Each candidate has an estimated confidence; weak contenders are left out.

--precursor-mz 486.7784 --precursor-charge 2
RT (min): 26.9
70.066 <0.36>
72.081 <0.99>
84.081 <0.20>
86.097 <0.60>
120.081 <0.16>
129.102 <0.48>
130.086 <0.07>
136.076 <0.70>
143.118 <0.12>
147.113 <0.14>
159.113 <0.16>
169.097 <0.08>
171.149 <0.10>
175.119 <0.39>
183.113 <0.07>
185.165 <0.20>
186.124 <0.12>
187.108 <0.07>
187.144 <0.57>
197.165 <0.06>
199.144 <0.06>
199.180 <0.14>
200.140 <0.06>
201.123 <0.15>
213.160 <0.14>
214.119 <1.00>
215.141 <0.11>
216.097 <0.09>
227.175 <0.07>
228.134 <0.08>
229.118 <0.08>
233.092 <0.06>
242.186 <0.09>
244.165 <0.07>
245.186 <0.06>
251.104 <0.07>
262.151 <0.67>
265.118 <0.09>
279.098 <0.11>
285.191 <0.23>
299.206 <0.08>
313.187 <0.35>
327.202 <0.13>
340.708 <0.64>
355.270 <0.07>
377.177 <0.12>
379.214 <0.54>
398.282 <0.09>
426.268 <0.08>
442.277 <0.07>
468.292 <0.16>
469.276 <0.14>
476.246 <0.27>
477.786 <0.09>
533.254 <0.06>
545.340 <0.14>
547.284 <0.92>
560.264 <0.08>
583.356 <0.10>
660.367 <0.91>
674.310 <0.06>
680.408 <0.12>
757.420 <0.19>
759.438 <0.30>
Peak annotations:
214.119: b_3
72.081: imm. V
547.284: y_5
660.367: y_6
262.151: y_2
86.097: imm. L/I
175.119: y_1
313.187: b_4
759.438: y_7
476.246: y_4
285.191: a_4
185.165: VL-28 internal
213.160: VL internal
377.177: y_3
186.124: a_3
171.149: VV-28 internal
426.268: b_5
199.144: VV internal
Sequences that fit:
1. GGVVLAVDSR (confidence 99%)
PTMs: none
Chemical formula: C41H73N13O14
Monoisotopic mass: 971.5400 Da
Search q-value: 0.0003
Species: Psylliodes chrysocephalus
Stretches of unproven order: G1-V3

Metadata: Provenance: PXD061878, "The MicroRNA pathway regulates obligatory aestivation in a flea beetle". The sample originates from Psylliodes chrysocephalus. Conditions of this sample: material: whole body, adult females (pool of 4). Proteins were proteolysed with trypsin. Fragmentation by HCD; spectra measured on Q Exactive.